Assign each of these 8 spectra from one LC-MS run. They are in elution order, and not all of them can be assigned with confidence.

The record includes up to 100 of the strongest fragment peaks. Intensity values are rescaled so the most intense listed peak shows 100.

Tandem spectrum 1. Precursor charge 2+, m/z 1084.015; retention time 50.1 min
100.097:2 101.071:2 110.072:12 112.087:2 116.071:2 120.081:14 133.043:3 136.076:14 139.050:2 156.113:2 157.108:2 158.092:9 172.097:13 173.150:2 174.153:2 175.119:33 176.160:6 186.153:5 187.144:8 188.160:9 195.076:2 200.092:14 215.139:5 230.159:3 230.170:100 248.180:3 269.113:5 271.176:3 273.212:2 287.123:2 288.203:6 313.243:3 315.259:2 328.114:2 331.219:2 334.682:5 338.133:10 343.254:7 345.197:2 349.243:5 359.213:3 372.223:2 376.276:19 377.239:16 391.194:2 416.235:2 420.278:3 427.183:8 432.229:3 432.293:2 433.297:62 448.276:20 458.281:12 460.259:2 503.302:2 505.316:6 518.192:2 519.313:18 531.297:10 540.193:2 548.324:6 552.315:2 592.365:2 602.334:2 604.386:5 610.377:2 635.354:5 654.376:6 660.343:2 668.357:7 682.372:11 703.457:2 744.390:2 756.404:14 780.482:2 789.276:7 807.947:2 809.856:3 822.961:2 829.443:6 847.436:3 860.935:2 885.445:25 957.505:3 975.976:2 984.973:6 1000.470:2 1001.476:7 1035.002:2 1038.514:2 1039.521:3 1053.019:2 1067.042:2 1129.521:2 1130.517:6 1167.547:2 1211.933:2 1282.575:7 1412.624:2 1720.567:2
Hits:
#1 [TMT6plex]-VSC[Carbamidomethyl]AYK[Succinyl]EDEGFYTIR - 85%
#2 another sequence or form - 15%
Protein's organism: Mus musculus
Peak identities: 175.119 (y1), 288.203 (y2), 552.315 (y4), 756.404 (y6), 885.445 (y7), 1000.470 (y8), 1129.521 (y9), 1038.514 (b6), 1167.547 (b7), 1282.575 (b8), 157.108 (y1-H2O), 158.092 (y1-NH3), 271.176 (y2-NH3), 372.223 (y3-NH3), 112.087 (immonium R-NH3), 120.081 (immonium F), 133.043 (immonium C(cam)), 136.076 (immonium Y), 230.170 (tag ion)

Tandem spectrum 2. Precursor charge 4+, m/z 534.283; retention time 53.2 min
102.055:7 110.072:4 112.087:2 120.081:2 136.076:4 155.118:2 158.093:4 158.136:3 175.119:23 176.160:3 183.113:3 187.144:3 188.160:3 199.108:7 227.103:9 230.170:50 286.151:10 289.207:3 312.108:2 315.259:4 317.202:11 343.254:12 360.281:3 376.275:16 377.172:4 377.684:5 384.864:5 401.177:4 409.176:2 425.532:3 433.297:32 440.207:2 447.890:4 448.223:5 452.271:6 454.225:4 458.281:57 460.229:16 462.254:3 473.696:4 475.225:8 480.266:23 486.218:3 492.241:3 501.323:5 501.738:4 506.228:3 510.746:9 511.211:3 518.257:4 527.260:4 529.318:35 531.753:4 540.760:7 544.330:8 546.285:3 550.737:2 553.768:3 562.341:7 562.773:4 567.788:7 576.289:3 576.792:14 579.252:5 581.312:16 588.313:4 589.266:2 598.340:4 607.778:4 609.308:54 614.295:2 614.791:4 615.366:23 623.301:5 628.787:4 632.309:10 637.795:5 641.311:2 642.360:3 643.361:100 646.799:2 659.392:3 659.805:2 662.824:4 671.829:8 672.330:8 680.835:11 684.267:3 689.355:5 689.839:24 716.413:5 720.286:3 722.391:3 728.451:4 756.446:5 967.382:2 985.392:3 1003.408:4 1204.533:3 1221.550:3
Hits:
#1 [TMT6plex]-LDANIPEVAVEGPEGK[TMT6plex] plus a calcium ion in place of two protons (+37.947 Da), site not determined - 90%
Protein's organism: Mus musculus
Peak identities: 376.275 (y1), 433.297 (y2), 562.341 (y3), 659.392 (y4), 716.413 (y5), 527.260 (y8++), 576.792 (y9++), 641.311 (y10++), 689.839 (y11++), 343.254 (b1), 458.281 (b2), 529.318 (b3), 643.361 (b4), 756.446 (b5), 544.330 (y3-H2O), 642.360 (y4-NH3), 518.257 (y8-H2O++), 567.788 (y9-H2O++), 632.309 (y10-H2O++), 680.835 (y11-H2O++), 315.259 (a1), 501.323 (a3), 615.366 (a4), 728.451 (a5), 199.108 (internal PE-CO), 227.103 (internal PE), 102.055 (immonium E), 230.170 (tag ion)

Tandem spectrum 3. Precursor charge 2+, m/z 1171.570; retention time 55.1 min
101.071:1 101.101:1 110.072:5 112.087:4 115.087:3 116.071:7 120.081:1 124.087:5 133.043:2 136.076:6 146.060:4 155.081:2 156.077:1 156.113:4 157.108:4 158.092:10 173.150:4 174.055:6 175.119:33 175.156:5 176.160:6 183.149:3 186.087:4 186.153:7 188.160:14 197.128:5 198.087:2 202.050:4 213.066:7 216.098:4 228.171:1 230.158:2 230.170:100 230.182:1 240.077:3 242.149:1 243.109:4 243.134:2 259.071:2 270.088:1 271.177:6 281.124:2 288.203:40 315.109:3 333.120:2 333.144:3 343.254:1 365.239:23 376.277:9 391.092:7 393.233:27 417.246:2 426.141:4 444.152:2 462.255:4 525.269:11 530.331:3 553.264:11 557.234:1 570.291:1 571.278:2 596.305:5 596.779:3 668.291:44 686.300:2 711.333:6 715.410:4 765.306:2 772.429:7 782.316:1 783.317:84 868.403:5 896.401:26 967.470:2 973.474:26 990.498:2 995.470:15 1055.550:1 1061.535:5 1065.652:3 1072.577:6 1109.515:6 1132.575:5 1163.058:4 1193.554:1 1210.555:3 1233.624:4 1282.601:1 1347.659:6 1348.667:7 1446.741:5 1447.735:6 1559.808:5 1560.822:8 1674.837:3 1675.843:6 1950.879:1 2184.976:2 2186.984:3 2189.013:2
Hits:
#1 [TMT6plex]-YC[Carbamidomethyl]DDIVNTAAW[Dioxidation]GGQLELR - 90%
Protein's organism: Mus musculus
Peak identities: 175.119 (y1), 288.203 (y2), 417.246 (y3), 530.331 (y4), 715.410 (y6), 772.429 (y7), 990.498 (y8), 1061.535 (y9), 1132.575 (y10), 1233.624 (y11), 1347.659 (y12), 1446.741 (y13), 1559.808 (y14), 1674.837 (y15), 393.233 (b1), 553.264 (b2), 668.291 (b3), 783.317 (b4), 896.401 (b5), 995.470 (b6), 1109.515 (b7), 1210.555 (b8), 157.108 (y1-H2O), 158.092 (y1-NH3), 271.177 (y2-NH3), 973.474 (y8-NH3), 765.306 (b4-H2O), 365.239 (a1), 525.269 (a2), 868.403 (a5), 967.470 (a6), 1163.058 (precursor-NH3++), 186.087 (internal GQ), 198.087 (internal NT-H2O), 216.098 (internal NT), 242.149 (internal QL), 243.109 (internal GGQ), 243.134 (internal LE), 333.120 (internal W[Dioxidation]GG), 391.092 (internal C[Carbamidomethyl]DD), 101.071 (immonium Q), 112.087 (immonium R-NH3), 133.043 (immonium C(cam)), 136.076 (immonium Y), 230.170 (tag ion), 1348.667 (y12 iso1), 1447.735 (y13 iso1), 1560.822 (y14 iso1), 1675.843 (y15 iso1)

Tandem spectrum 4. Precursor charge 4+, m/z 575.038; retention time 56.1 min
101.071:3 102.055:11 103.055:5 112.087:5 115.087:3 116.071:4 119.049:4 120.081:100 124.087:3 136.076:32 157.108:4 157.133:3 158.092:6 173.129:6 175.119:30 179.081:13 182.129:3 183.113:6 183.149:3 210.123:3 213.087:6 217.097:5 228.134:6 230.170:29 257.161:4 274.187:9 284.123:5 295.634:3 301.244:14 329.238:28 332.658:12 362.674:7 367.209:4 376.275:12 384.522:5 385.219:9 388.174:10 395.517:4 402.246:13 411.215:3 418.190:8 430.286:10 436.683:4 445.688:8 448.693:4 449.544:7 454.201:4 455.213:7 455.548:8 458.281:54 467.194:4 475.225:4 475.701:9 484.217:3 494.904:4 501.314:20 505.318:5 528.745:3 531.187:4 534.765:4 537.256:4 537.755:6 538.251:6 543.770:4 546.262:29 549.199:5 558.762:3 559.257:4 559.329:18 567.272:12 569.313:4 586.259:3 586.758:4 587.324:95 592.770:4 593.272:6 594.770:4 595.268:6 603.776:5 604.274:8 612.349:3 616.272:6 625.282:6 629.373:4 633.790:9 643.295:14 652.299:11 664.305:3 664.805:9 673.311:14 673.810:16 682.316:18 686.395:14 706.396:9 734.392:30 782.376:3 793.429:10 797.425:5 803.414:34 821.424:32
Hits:
#1 [TMT6plex]-VEEFSLPDALNEGQVQVR plus a calcium ion in place of two protons (+37.947 Da), site not determined - 90%
Protein's organism: Mus musculus
Peak identities: 175.119 (y1), 274.187 (y2), 402.246 (y3), 501.314 (y4), 629.373 (y5), 686.395 (y6), 633.790 (y11++), 682.316 (y12++), 782.376 (y14++), 329.238 (b1), 458.281 (b2), 587.324 (b3), 734.392 (b4), 821.424 (b5), 157.108 (y1-H2O), 158.092 (y1-NH3), 257.161 (y2-NH3), 385.219 (y3-NH3), 612.349 (y5-NH3), 797.425 (y7-H2O), 625.282 (y11-NH3++), 673.311 (y12-H2O++), 673.810 (y12-NH3++), 569.313 (b3-H2O), 803.414 (b5-H2O), 301.244 (a1), 430.286 (a2), 559.329 (a3), 706.396 (a4), 793.429 (a5), 228.134 (internal LN), 549.199 (internal PD[Cation:Ca]ALN), 101.071 (immonium Q), 102.055 (immonium E), 112.087 (immonium R-NH3), 120.081 (immonium F), 230.170 (tag ion)

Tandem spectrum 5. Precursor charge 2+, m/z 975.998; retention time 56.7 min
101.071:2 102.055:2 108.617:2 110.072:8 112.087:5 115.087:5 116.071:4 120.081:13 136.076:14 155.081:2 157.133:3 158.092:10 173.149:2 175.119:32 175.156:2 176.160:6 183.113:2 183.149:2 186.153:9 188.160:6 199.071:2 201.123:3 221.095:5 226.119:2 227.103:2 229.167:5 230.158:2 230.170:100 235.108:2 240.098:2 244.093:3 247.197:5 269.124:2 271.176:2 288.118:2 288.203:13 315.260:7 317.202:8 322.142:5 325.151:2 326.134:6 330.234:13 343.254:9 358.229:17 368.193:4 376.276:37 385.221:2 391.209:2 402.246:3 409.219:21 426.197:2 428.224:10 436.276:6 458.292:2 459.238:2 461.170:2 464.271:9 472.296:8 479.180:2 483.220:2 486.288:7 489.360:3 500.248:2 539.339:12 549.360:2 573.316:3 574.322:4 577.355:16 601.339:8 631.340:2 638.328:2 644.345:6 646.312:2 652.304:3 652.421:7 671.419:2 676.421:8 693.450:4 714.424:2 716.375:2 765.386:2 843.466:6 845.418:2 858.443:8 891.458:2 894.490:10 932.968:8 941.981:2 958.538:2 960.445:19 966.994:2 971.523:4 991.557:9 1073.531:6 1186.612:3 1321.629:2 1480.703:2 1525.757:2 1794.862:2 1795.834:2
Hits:
#1 [TMT6plex]-QQSE[Methyl]EDLLLQDFSR - 80%
#2 [TMT6plex]-QQSEE[Methyl]DLLLQDFSR - 5%
Protein's organism: Mus musculus
Peak identities (top candidate): 175.119 (y1), 409.219 (y3), 652.304 (y5), 765.386 (y6), 991.557 (y8), 358.229 (b1), 486.288 (b2), 573.316 (b3), 716.375 (b4), 845.418 (b5), 960.445 (b6), 1073.531 (b7), 1186.612 (b8), 158.092 (y1-NH3), 391.209 (y3-H2O), 1525.757 (b11-NH3), 330.234 (a1), 458.292 (a2), 966.994 (precursor-H2O++), 101.071 (immonium Q), 102.055 (immonium E), 112.087 (immonium R-NH3), 120.081 (immonium F), 230.170 (tag ion)

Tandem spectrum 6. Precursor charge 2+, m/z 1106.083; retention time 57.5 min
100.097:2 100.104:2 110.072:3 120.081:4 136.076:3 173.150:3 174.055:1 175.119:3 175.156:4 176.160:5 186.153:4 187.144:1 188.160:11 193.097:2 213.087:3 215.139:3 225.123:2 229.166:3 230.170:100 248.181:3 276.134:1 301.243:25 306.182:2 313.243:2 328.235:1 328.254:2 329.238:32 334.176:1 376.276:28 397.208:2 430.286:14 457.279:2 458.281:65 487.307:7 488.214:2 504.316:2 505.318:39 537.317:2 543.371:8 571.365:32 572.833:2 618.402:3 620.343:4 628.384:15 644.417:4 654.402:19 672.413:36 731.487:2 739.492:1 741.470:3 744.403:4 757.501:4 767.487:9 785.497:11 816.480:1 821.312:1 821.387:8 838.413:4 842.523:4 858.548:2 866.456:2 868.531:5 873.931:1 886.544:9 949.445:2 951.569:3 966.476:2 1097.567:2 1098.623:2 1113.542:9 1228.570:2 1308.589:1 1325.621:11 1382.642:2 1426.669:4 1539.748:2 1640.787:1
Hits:
#1 [TMT6plex]-VELTITPDFQW[Dioxidation]DEK[TMT6plex] - 90%
Protein's organism: Mus musculus
Peak identities: 376.276 (y1), 505.318 (y2), 620.343 (y3), 838.413 (y4), 966.476 (y5), 1113.542 (y6), 1228.570 (y7), 1325.621 (y8), 1426.669 (y9), 1539.748 (y10), 1640.787 (y11), 329.238 (b1), 458.281 (b2), 571.365 (b3), 672.413 (b4), 785.497 (b5), 886.544 (b6), 1098.623 (b8), 487.307 (y2-H2O), 821.387 (y4-NH3), 949.445 (y5-NH3), 1308.589 (y8-NH3), 654.402 (b4-H2O), 767.487 (b5-H2O), 868.531 (b6-H2O), 301.243 (a1), 430.286 (a2), 543.371 (a3), 644.417 (a4), 757.501 (a5), 858.548 (a6), 1097.567 (precursor-NH3++), 187.144 (internal LT-CO), 213.087 (internal PD), 215.139 (internal LT), 276.134 (internal FQ), 488.214 (internal PDFQ), 821.312 (internal PDFQW[Dioxidation]D), 120.081 (immonium F), 230.170 (tag ion)

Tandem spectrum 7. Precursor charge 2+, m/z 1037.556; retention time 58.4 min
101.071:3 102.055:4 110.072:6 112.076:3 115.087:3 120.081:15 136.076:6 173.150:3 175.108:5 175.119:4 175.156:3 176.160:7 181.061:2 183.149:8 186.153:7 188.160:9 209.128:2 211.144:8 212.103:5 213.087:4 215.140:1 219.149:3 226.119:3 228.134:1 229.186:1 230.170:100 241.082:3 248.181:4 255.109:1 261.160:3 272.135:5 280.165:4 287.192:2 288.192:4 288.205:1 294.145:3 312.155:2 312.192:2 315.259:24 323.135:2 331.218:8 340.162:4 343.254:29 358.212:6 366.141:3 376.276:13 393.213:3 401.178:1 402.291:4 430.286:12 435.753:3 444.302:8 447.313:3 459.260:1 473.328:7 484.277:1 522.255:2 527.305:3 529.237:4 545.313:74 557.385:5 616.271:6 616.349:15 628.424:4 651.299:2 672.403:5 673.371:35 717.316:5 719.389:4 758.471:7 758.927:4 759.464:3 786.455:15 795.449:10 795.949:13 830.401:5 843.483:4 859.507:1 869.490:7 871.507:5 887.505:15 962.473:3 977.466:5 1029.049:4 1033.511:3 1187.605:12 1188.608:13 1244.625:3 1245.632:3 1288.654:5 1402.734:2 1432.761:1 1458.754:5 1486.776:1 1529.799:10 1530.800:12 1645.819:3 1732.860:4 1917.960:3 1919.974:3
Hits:
#1 [TMT6plex]-LSDAGITPLFLTSQED[Dehydrated]R - 90%
Protein's organism: Mus musculus
Peak identities: 175.119 (y1), 272.135 (y2), 401.178 (y3), 529.237 (y4), 616.271 (y5), 717.316 (y6), 830.401 (y7), 977.466 (y8), 1187.605 (y10), 1288.654 (y11), 1458.754 (y13), 1529.799 (y14), 343.254 (b1), 430.286 (b2), 545.313 (b3), 616.349 (b4), 673.371 (b5), 786.455 (b6), 887.505 (b7), 255.109 (y2-NH3), 527.305 (b3-H2O), 869.490 (b7-H2O), 315.259 (a1), 402.291 (a2), 859.507 (a7), 1029.049 (precursor-NH3++), 183.149 (internal PL-CO), 211.144 (internal PL), 215.140 (internal IT), 261.160 (internal LF), 312.192 (internal ITP), 358.212 (internal PLF), 459.260 (internal TPLF), 101.071 (immonium Q), 102.055 (immonium E), 120.081 (immonium F), 230.170 (tag ion), 1188.608 (y10 iso1), 1530.800 (y14 iso1)

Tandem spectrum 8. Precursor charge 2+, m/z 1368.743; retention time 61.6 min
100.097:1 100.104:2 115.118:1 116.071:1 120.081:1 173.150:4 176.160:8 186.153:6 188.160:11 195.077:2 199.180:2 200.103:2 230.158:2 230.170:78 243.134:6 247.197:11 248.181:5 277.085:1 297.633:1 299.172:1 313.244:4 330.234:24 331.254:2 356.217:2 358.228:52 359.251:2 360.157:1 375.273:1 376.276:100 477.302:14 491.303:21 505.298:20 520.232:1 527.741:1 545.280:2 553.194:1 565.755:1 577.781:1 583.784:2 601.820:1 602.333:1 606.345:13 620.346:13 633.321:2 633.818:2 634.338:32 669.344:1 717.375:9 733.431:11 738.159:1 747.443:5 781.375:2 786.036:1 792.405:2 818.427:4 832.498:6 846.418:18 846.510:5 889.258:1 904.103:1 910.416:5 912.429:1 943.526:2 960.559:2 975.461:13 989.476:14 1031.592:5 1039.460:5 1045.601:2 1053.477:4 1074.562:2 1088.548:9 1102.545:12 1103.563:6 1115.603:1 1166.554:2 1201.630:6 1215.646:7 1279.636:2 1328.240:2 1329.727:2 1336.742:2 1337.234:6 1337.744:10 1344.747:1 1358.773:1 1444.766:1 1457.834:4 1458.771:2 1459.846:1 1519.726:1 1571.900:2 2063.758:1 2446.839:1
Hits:
#1 [TMT6plex]-QFEM[Oxidation]EE[Methyl]LILELAAQVLEDK[TMT6plex] - 80%
#2 another sequence or form - 20%
Peak identities: 376.276 (y1), 491.303 (y2), 620.346 (y3), 733.431 (y4), 832.498 (y5), 960.559 (y6), 1031.592 (y7), 1344.747 (y10), 1457.834 (y11), 358.228 (b1), 505.298 (b2), 634.338 (b3), 781.375 (b4), 910.416 (b5), 1053.477 (b6), 1166.554 (b7), 1279.636 (b8), 359.251 (y1-NH3), 602.333 (y3-H2O), 943.526 (y6-NH3), 717.375 (b4-CH4SO), 846.418 (b5-CH4SO), 989.476 (b6-CH4SO), 1215.646 (b8-CH4SO), 330.234 (a1), 477.302 (a2), 606.345 (a3), 1336.742 (precursor-CH4SO++), 200.103 (internal AQ), 243.134 (internal LE), 277.085 (internal EM[Oxidation]), 299.172 (internal AQV), 356.217 (internal ILE), 553.194 (internal FEM[Oxidation]E), 120.081 (immonium F), 230.170 (tag ion), 1337.234 (precursor-CH4SO++ iso1), 1337.744 (precursor-CH4SO++ iso2)

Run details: The analysed material came from Mus musculus. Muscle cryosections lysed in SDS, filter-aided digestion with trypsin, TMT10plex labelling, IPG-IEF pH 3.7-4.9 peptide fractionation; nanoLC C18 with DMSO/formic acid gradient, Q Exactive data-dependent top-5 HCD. Recorded for this sample: strain: C57BL/6 background; material: tibialis anterior muscle; health: mixed: healthy and Duchenne muscular dystrophy models; time: 16 weeks of age; multiplexed genotypes: wild type, mdx, mdx52 (3 mice each); fraction: IEF fraction 15. Proteins were proteolysed with trypsin. Instrument = Q Exactive; fragmentation = HCD.